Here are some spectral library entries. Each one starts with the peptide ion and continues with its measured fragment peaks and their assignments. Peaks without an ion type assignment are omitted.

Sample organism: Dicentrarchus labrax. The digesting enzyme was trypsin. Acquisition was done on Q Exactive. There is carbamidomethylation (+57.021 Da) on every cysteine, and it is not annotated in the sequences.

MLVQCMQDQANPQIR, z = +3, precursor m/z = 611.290
    133.043:8 "immonium C(cam)"
    175.119:29 "y1"
    217.137:45 "a2"
    245.132:44 "b2"
    257.161:8 "y4²⁺"
    288.202:11 "y2"
    339.202:9 "int. PQI"
    344.201:12 "b3"
    375.132:5 "int. MQD"
    388.165:8 "int. VQC"
    416.261:11 "y3"
    420.137:11 "int. QCM"
    472.259:10 "b4"
    496.288:13 "y4-NH3"
    513.314:100 "y4"
    535.163:8 "int. CMQD"
    627.357:56 "y5"
    632.290:20 "b5"
    698.394:48 "y6"
    809.426:14 "y7-NH3"
    826.452:16 "y7"
    941.479:22 "y8"
Match confidence: 99%

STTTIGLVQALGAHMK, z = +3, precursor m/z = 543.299
    129.102:12 "y1-H2O"
    130.086:23 "y1-NH3"
    143.118:13 "int. IG-CO"
    147.113:18 "y1"
    161.092:61 "a2"
    171.076:25 "b2-H2O"
    171.113:18 "int. IG"
    175.108:16 "int. TT-CO"
    185.092:26 "int. TT-H2O"
    187.144:35 "int. TI-CO"
    189.087:49 "b2"
    197.128:6 "int. TI-H2O"
    200.103:6 "int. QA"
    203.102:23 "int. TT"
    209.103:5 "int. AH"
    215.139:13 "int. TI"
    228.134:22 "int. VQ"
    254.149:5 "int. TIG-H2O"
    266.125:25 "int. GAH"
    269.107:15 "int. HM"
    270.181:10 "int. GLV"
    272.124:21 "b3-H2O"
    272.160:19 "int. TIG"
    278.153:20 "y2"
    284.197:17 "int. IGL"
    299.171:7 "int. VQA"
    328.681:6 "y6²⁺"
    373.172:19 "b4-H2O"
    373.207:11 "int. TTIG"
    379.209:7 "int. LGAH"
    385.244:6 "int. TIGL"
    397.165:10 "int. GAHM"
    415.212:41 "y3"
    419.719:8 "y8-NH3²⁺"
    477.764:8 "y9²⁺"
    486.250:16 "y4"
    562.815:11 "y11²⁺"
    619.357:6 "y12²⁺"
    656.354:71 "y6"
    727.391:100 "y7"
    838.424:56 "y8-NH3"
    855.450:57 "y8"
    954.518:48 "y9"
    1067.599:7 "y10"
    1124.624:41 "y11"
Match confidence: 99%

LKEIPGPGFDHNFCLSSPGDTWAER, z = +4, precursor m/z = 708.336
    201.123:14 "int. LS"
    215.139:11 "int. EI-CO"
    225.160:4 "b2-NH3"
    242.186:23 "b2"
    243.134:8 "int. EI"
    270.109:22 "int. PGD"
    304.161:9 "y2"
    353.218:10 "b3-H2O"
    371.155:6 "int. PGDT"
    371.229:38 "b3"
    375.198:39 "y3"
    456.318:8 "a4"
    457.212:8 "y8-H2O²⁺"
    466.217:50 "y8²⁺"
    474.197:4 "int. DTWA"
    484.313:27 "b4"
    500.727:4 "y9-H2O²⁺"
    509.733:5 "y9²⁺"
    561.277:39 "y4"
    571.252:8 "int. PGPGFD"
    638.387:9 "b6"
    662.325:52 "y5"
    726.868:9 "b13²⁺"
    727.367:13 "b13²⁺ iso1"
    759.337:4 "y6-H2O"
    777.352:26 "y6"
    806.882:14 "b14²⁺"
    816.362:8 "y7-H2O"
    834.374:61 "y7"
    863.426:6 "b15²⁺"
    897.929:6 "b16-H2O²⁺"
    913.414:9 "y8-H2O"
    931.427:100 "y8"
    1000.448:5 "y9-H2O"
    1018.458:19 "y9"
    1088.464:5 "y10-NH3"
    1105.485:11 "y10"
Match confidence: 99%

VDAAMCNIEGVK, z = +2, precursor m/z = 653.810
    102.055:3 "immonium E"
    104.053:19 "immonium M"
    115.087:11 "int. AA-CO"
    129.102:23 "y1-H2O"
    130.086:18 "y1-NH3"
    133.043:11 "immonium C(cam)"
    143.081:8 "int. AA"
    147.113:37 "y1"
    159.076:7 "int. DA-CO"
    187.071:12 "int. DA"
    187.108:34 "a2"
    215.103:100 "b2"
    246.181:18 "y2"
    258.108:25 "int. DAA"
    258.145:7 "a3"
    268.129:3 "b3-H2O"
    275.081:16 "int. CN"
    286.140:72 "b3"
    292.078:6 "int. MC"
    303.203:27 "y3"
    329.182:12 "a4"
    339.166:6 "b4-H2O"
    357.176:19 "b4"
    388.164:7 "int. CNI"
    389.147:6 "int. DAAM"
    406.121:9 "int. MCN"
    414.235:6 "y4-H2O"
    432.245:23 "y4"
    475.725:4 "y8²⁺"
    476.227:4 "y8²⁺ iso1"
    519.206:3 "int. MCNI"
    545.329:11 "y5"
    659.372:21 "y6"
    819.402:57 "y7"
    950.443:48 "y8"
    1021.480:22 "y9"
    1092.517:16 "y10"
    1207.542:8 "y11"
Match confidence: 99%

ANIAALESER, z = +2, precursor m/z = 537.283
    84.045:1 "immonium E-H2O"
    86.097:36 "immonium L/I"
    87.056:3 "immonium N"
    102.056:2 "immonium E"
    112.087:1 "immonium R-NH3"
    115.087:2 "int. AA-CO"
    143.082:2 "int. AA"
    157.134:5 "int. IA-CO"
    158.093:7 "a2"
    169.061:19 "b2-NH3"
    175.119:14 "y1"
    185.129:8 "int. IA"
    186.088:100 "b2"
    199.072:2 "int. ES-H2O"
    200.140:6 "int. NI-CO"
    217.082:1 "int. ES"
    228.134:3 "int. NI"
    243.134:2 "int. LE"
    256.166:4 "int. IAA"
    271.177:7 "a3"
    281.161:1 "b3-H2O"
    282.145:5 "b3-NH3"
    287.135:3 "y2-NH3"
    299.172:24 "b3"
    304.162:1 "y2"
    308.161:1 "y5-H2O²⁺"
    342.215:2 "a4"
    353.182:8 "b4-NH3"
    370.209:5 "b4"
    374.168:3 "y3-NH3"
    385.209:1 "int. AALE"
    391.194:13 "y3"
    413.252:1 "a5"
    424.219:3 "b5-NH3"
    441.245:3 "b5"
    502.227:2 "y4-H2O"
    520.237:14 "y4"
    633.320:26 "y5"
    704.357:48 "y6"
    775.395:51 "y7"
    888.479:8 "y8"
Match confidence: 99%